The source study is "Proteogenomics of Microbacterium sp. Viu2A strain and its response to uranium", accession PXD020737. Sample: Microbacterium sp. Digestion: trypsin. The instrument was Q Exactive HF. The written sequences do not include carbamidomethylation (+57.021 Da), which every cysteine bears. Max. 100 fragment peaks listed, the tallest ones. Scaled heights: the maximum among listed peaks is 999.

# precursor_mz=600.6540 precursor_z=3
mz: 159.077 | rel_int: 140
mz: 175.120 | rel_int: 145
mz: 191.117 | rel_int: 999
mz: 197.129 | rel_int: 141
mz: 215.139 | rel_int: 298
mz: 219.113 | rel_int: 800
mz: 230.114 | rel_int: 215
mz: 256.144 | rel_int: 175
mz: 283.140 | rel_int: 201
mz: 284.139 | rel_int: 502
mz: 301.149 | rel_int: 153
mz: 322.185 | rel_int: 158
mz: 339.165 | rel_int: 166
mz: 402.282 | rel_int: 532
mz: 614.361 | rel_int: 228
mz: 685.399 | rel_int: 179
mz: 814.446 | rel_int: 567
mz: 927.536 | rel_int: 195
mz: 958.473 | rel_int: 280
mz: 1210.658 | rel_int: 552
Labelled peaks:
402.28 → y3+
614.36 → y5+
685.40 → y6+
814.45 → y7+
1210.66 → y10+
219.11 → b2+
191.12 → a2+
159.08 → int AS
230.11 → int AAS
256.14 → int PW-CO
284.14 → int PW
301.15 → int AASA
Shortlist:
1. FAASAAAPWLEAPDVRK - 90%
Modifications: none; Elemental formula: C83H126N22O23; Monoisotopic mass: 1798.9366 Da; Mass error: +2.0 ppm; Share of listed intensity explained: 76%; Backbone bonds with an ion: 6 of 16; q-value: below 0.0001